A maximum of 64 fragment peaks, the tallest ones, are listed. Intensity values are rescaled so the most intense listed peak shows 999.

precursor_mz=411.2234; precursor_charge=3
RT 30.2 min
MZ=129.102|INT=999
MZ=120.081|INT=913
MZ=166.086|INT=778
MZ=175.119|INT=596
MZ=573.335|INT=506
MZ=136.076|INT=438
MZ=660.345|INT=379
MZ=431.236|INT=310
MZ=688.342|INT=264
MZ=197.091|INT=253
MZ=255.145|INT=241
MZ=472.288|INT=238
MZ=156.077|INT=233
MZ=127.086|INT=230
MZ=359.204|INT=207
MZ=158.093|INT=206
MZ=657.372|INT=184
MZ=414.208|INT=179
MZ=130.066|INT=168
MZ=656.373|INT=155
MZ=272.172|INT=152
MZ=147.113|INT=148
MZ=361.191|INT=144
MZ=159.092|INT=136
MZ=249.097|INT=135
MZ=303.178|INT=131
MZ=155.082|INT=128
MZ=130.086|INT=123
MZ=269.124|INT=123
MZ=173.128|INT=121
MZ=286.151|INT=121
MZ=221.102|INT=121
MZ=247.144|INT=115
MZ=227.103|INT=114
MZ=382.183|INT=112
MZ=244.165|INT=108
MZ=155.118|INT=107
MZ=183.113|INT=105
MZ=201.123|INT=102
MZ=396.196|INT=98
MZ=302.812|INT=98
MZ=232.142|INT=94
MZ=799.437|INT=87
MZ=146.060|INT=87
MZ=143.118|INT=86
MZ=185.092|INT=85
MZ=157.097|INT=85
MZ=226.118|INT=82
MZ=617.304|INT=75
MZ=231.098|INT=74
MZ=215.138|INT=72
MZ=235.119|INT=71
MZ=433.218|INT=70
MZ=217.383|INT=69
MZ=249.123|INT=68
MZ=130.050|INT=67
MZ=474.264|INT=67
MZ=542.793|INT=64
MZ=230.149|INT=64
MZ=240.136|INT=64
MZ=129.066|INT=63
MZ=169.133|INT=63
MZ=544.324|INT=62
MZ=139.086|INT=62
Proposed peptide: FERPSAIQQR (near certain)
Mods: none; Monoisotopic mass: 1230.6469 Da; Mass error: +1.2 ppm; Backbone bonds with an ion: 7 of 9; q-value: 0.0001; Precursor neutral mass: 1230.648 Da; Specificity: one end was not made by the enzyme
Assigned peaks: 175.119 is y1 +R, 303.178 is y2 +Q, 431.236 is y3 +Q, 544.324 is y4 +I, 799.437 is y7 +PSA, 542.793 is y9^2+ +ER, 433.218 is b3 +FER, 617.304 is b5 +PS, 688.342 is b6 +A, 158.093 is y1-17, 286.151 is y2-17, 414.208 is y3-17, 249.123 is a2, 660.345 is a6, 120.081 is immonium F

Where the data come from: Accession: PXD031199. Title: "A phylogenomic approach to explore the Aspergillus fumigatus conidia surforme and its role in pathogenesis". Recorded for this sample: material: conidial surface peptides (trypsin shaving); medium: potato dextrose agar. The enzyme used for digestion was trypsin. The instrument in this experiment was Q Exactive HF.